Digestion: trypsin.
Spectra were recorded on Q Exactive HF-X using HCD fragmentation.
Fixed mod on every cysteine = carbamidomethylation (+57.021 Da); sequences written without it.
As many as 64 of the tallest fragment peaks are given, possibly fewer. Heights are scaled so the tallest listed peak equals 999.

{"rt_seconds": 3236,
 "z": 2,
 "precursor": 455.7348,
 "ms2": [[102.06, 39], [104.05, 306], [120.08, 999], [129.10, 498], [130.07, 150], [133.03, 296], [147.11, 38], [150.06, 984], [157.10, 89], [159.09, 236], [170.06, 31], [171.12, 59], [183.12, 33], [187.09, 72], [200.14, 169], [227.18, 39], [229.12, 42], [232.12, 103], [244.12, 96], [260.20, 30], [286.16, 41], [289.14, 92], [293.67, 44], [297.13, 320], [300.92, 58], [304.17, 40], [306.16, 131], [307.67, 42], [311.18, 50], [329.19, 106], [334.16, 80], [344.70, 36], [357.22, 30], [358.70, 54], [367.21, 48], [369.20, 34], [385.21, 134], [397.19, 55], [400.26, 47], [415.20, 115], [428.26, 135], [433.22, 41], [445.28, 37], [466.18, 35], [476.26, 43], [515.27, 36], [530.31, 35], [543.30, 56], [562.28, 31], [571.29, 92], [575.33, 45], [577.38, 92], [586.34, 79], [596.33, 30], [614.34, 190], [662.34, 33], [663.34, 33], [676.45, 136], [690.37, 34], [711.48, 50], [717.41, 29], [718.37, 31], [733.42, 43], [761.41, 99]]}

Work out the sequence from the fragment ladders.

Precursor m/z = 455.7348, charge = 2+, neutral mass = 909.455 Da.

For the b series, read from the N-terminus and start from a proton (1.007):
b2 200.14: +199.13 = a gap consistent with A + K
b3 329.19: +129.05 = E
b4 428.26: +99.07 = V
b5 614.34: +186.08 = W
b6 761.41: +147.07 = F
How far from the last b ion to MH+ minus water? 131.04 = M

From these steps alone: [199.13 Da]EVWFM.

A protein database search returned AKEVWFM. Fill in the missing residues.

AK accounts for the 199.13 gap (calc. 199.132).
Its calculated mass is 909.442 Da, and the precursor gives 909.455.

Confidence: probable, 95%
Peak labels:
102.06,E immonium
104.05,M immonium
120.08,F immonium
150.06,y1
159.09,W immonium
183.12,b2-NH3
200.14,b2
229.12,internal-EV
297.13,y2
306.16,internal-WF-CO
307.67,b5^2+
311.18,b3-H2O
329.19,b3
334.16,internal-WF
357.22,internal-KEV
397.19,internal-EVW-H2O
400.26,a4
415.20,internal-EVW
428.26,b4
562.28,internal-EVWF
586.34,a5
596.33,b5-H2O
614.34,b5
733.42,a6
761.41,b6